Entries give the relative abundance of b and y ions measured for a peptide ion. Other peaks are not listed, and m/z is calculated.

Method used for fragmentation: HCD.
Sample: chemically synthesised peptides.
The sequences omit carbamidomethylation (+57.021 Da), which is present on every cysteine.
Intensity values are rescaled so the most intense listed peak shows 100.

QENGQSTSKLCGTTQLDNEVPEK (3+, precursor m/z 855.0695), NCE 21
373.208 <100.00>[y3]  810.868 <14.28>[b15++]  830.389 <14.28>[y7]  943.473 <14.28>[y8]  1003.989 <28.56>[y18++]
1096.000 <42.85>[b20++]  1153.550 <14.28>[y21++]

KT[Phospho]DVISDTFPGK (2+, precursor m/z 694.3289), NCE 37
147.113 <14.00>[y1]  204.134 <21.00>[y2]  301.187 <100.00>[y3]  310.116 <3.00>[b2]  425.143 <2.00>[b3]
448.255 <10.00>[y4]  524.212 <1.00>[b4]  549.303 <8.00>[y5]  637.296 <2.00>[b5]  664.330 <3.00>[y6]
724.328 <2.00>[b6]  751.362 <11.00>[y7]  839.355 <2.00>[b7]  864.446 <6.00>[y8]  940.402 <1.00>[b8]
963.515 <3.00>[y9]  1078.542 <7.00>[y10]  1087.471 <1.00>[b9]

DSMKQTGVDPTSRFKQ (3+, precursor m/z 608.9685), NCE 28
147.076 <27.44>[y1]  203.066 <5.88>[b2]  432.240 <100.00>[y7++]  462.202 <1.96>[b4]  481.716 <3.92>[b9++]
489.754 <13.72>[y8++]  567.799 <3.92>[y10++]  590.260 <5.88>[b5]  618.323 <5.88>[y11++]  665.373 <7.84>[y5]
682.352 <9.80>[y12++]  691.308 <3.92>[b6]  746.399 <5.88>[y13++]  748.329 <11.77>[b7]  766.421 <9.80>[y6]
811.920 <3.92>[y14++]  839.914 <11.77>[b15++]  847.398 <5.88>[b8]  863.473 <27.44>[y7]  962.425 <19.60>[b9]
978.500 <7.84>[y8]

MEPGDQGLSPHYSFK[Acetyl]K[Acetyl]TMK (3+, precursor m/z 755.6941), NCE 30
147.113 <34.79>[y1]  261.090 <34.79>[b2]  278.153 <6.52>[y2]  379.201 <17.40>[y3]  549.307 <17.40>[y4]
627.321 <28.26>[y9++]  675.847 <30.44>[y10++]  719.412 <30.44>[y5]  804.416 <34.79>[y13++]  866.480 <8.70>[y6]
868.445 <8.70>[y14++]  925.959 <17.40>[y15++]  953.512 <34.79>[y7]  954.470 <39.15>[y16++]  994.465 <8.70>[b17++]
1002.996 <100.00>[y17++]  1116.576 <26.09>[y8]  1253.635 <6.52>[y9]  1350.688 <10.87>[y10]

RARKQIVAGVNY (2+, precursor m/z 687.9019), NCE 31
182.081 <7.00>[y1]  296.124 <24.00>[y2]  377.246 <5.00>[b6++]  384.247 <9.00>[b3]  395.193 <2.00>[y3]
426.780 <22.00>[b7++]  452.214 <2.00>[y4]  462.299 <24.00>[b8++]  490.809 <22.00>[b9++]  512.342 <5.00>[b4]
523.251 <4.00>[y5]  540.343 <52.98>[b10++]  597.365 <100.00>[b11++]  622.320 <3.00>[y6]  640.400 <3.00>[b5]
753.484 <3.00>[b6]  852.553 <3.00>[b7]  923.590 <4.00>[b8]  991.557 <5.00>[y9]  1079.680 <5.00>[b10]
1218.695 <5.00>[y11]

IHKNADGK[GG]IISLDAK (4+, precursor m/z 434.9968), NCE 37
147.113 <43.99>[y1]  218.150 <100.00>[y2]  223.634 <1.00>[y4++]  251.150 <48.00>[b2]  282.666 <2.00>[b5++]
333.177 <54.98>[y3]  340.180 <6.00>[b6++]  379.245 <4.00>[b3]  446.261 <22.00>[y4]  489.759 <8.00>[b8++]
493.288 <7.00>[b4]  533.293 <96.00>[y5]  546.301 <2.00>[b9++]  564.325 <8.00>[b5]  646.377 <32.01>[y6]
679.352 <10.00>[b6]  736.374 <6.00>[b7]  759.461 <8.00>[y7]  978.512 <4.00>[b8]

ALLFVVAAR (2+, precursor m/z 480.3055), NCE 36
175.119 <31.01>[y1]  185.128 <54.98>[b2]  246.156 <5.00>[y2]  298.213 <15.00>[b3]  317.193 <12.00>[y3]
416.262 <46.00>[y4]  515.330 <79.98>[y5]  662.398 <100.00>[y6]  775.482 <54.00>[y7]

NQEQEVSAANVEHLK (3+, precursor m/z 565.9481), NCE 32
147.113 <10.00>[y1]  243.109 <40.99>[b2]  260.197 <13.00>[y2]  313.187 <4.00>[y5++]  370.208 <10.00>[y6++]
372.151 <18.01>[b3]  397.256 <35.01>[y3]  405.727 <16.00>[y7++]  441.246 <8.00>[y8++]  484.762 <35.01>[y9++]
500.210 <16.00>[b4]  526.298 <39.99>[y4]  534.296 <15.00>[y10++]  598.817 <6.00>[y11++]  625.367 <33.01>[y5]
629.253 <48.00>[b5]  662.846 <6.00>[y12++]  727.368 <8.00>[y13++]  728.321 <9.00>[b6]  739.410 <77.98>[y6]
810.447 <75.00>[y7]  815.353 <3.00>[b7]  881.484 <40.99>[y8]  886.390 <3.00>[b8]  957.427 <2.00>[b9]
968.516 <100.00>[y9]  1067.584 <23.00>[y10]  1071.470 <2.00>[b10]  1196.627 <13.00>[y11]

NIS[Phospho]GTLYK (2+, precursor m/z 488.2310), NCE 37
147.113 <93.99>[y1]  228.134 <5.00>[b2]  310.176 <83.01>[y2]  423.260 <18.01>[y3]  524.308 <21.00>[y4]
581.329 <100.00>[y5]

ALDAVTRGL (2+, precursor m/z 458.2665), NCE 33
185.128 <18.01>[b2]  300.155 <17.00>[b3]  345.224 <3.00>[y3]  371.193 <3.00>[b4]  446.272 <24.00>[y4]
545.341 <25.00>[y5]  616.378 <39.99>[y6]  731.405 <100.00>[y7]  844.489 <2.00>[y8]

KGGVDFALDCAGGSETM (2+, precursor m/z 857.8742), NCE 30
150.058 <39.99>[y1]  186.124 <2.00>[b2]  251.106 <100.00>[y2]  342.214 <16.00>[b4]  380.149 <5.00>[y3]
394.719 <3.00>[b8++]  452.232 <5.00>[b9++]  457.241 <24.00>[b5]  467.181 <4.00>[y4]  524.202 <2.00>[y5]
532.247 <8.00>[b10++]  567.766 <5.00>[b11++]  581.224 <8.00>[y6]  596.277 <8.00>[b12++]  604.309 <25.00>[b6]
624.788 <5.00>[b13++]  652.261 <7.00>[y7]  668.304 <6.00>[b14++]  675.346 <38.99>[b7]  732.825 <3.00>[b15++]
783.349 <8.00>[b16++]  788.430 <50.98>[b8]  812.291 <4.00>[y8]  903.457 <35.01>[b9]  927.318 <3.00>[y9]
1063.488 <18.01>[b10]  1134.525 <33.01>[b11]  1191.546 <17.00>[b12]  1248.568 <17.00>[b13]  1335.600 <10.00>[b14]
1464.642 <7.00>[b15]

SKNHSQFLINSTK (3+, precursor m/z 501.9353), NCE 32
147.113 <20.00>[y1]  216.134 <8.00>[b2]  234.122 <5.00>[b4++]  248.160 <15.00>[y2]  277.638 <10.00>[b5++]
281.663 <3.00>[y5++]  330.177 <3.00>[b3]  335.193 <23.00>[y3]  338.205 <2.00>[y6++]  341.667 <14.00>[b6++]
415.201 <30.00>[b7++]  449.235 <75.00>[y4]  467.236 <15.00>[b4]  471.743 <32.01>[b8++]  519.285 <2.00>[y9++]
528.285 <8.00>[b9++]  554.268 <8.00>[b5]  562.320 <100.00>[y5]  585.307 <5.00>[b10++]  587.814 <5.00>[y10++]
628.823 <2.00>[b11++]  644.836 <21.00>[y11++]  675.404 <56.01>[y6]  679.347 <1.00>[b12++]  682.327 <13.00>[b6]
708.883 <6.00>[y12++]  822.472 <43.99>[y7]  829.395 <18.01>[b7]  942.479 <11.00>[b8]  950.531 <5.00>[y8]
1037.563 <9.00>[y9]  1055.563 <3.00>[b9]

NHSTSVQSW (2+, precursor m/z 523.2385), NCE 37
205.097 <100.00>[y1]  252.109 <75.00>[b2]  292.129 <66.02>[y2]  339.141 <27.00>[b3]  420.188 <2.00>[y3]
440.189 <12.00>[b4]  527.221 <36.01>[b5]  626.289 <21.00>[b6]  754.348 <13.00>[b7]  841.380 <4.00>[b8]